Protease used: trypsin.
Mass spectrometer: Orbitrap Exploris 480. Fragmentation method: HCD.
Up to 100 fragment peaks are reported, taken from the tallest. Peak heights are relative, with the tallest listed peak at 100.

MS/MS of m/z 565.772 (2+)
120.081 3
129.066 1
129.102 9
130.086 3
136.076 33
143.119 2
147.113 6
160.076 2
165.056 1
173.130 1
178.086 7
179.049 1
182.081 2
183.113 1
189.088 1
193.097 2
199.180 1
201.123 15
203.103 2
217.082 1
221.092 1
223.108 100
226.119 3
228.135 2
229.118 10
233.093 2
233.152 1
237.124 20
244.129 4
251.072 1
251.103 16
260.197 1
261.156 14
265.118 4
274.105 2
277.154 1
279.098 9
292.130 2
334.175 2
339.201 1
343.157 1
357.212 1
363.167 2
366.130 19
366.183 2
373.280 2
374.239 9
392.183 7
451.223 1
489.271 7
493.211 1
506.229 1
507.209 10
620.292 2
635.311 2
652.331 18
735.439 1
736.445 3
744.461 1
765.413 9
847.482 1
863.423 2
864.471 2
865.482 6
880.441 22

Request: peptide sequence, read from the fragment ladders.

The precursor at m/z 565.772, charge 2+, has a neutral mass of 1129.529 Da.

Starting from water plus a proton (19.018), the y series reads from the C-terminus:
y1 147.113: +128.095 = K
y2 261.156: +114.043 = N
y3 374.239: +113.083 = L/I
y4 489.271: +115.032 = D
y5 652.331: +163.060 = Y
y6 765.413: +113.082 = L/I
y7 880.441: +115.028 = D
The gap from the last y ion to the whole peptide (MH+) is 250.10, which corresponds to a mass that would fit S + Y

The b ions, taken from the N-terminus, build up from a proton (1.007):
b2 251.103: +250.096 = a mass that would fit S + Y
b3 366.130: +115.027 = D

What the steps support is <250.096>DLYDLNK; they leave the rest open. L = Leu or Ile.

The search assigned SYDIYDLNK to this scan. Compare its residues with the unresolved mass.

250.096 = SY (calculated 250.095)
Total: 1129.529 Da calculated, 1129.529 Da from the precursor.

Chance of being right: 99%
Fragment ions: 223.108 -> a2, 136.076 -> Imm-Y, 880.441 -> y7, 366.130 -> b3, 652.331 -> y5, 251.103 -> b2, 201.123 -> int DI-CO, 261.156 -> y2, 229.118 -> int DI, 507.209 -> int DIYD, 279.098 -> int YD, 129.102 -> y1-H2O, 374.239 -> y3, 765.413 -> y6, 489.271 -> y4, 392.183 -> int YDI, 147.113 -> y1, 244.129 -> y2-NH3, 130.086 -> y1-NH3, 228.135 -> int LN, 863.423 -> y7-NH3, 233.093 -> b2-H2O, 357.212 -> y3-NH3, 277.154 -> int IY